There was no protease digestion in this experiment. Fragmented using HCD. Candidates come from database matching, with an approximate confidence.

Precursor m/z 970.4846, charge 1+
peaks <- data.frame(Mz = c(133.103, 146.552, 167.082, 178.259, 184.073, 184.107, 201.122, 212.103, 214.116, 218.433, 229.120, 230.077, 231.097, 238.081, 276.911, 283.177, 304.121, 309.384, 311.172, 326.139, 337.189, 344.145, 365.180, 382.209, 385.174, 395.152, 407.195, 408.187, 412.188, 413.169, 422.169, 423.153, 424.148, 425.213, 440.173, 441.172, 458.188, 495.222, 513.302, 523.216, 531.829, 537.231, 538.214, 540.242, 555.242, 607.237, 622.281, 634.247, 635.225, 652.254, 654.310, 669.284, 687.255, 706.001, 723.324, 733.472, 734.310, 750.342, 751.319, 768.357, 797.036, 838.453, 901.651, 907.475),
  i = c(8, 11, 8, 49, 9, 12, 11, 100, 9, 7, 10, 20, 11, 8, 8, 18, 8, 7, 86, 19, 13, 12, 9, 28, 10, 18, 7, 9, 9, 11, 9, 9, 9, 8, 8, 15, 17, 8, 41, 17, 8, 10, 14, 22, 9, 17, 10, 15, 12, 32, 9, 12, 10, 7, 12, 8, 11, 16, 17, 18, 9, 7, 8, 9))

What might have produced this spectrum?
EVDNPNVAL, secure

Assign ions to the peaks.
311.172 = internal PNV, 513.302 = y5, 652.254 = b6-NH3, 382.209 = internal PNVA, 768.357 = b7, 458.188 = b4, 751.319 = b7-NH3, 750.342 = b7-H2O, 441.172 = internal DNPN, 538.214 = b5-NH3, 669.284 = b6, 344.145 = b3, 201.122 = a2, 537.231 = b5-H2O, 229.120 = b2, 555.242 = b5, 440.173 = b4-H2O, 425.213 = internal NPNV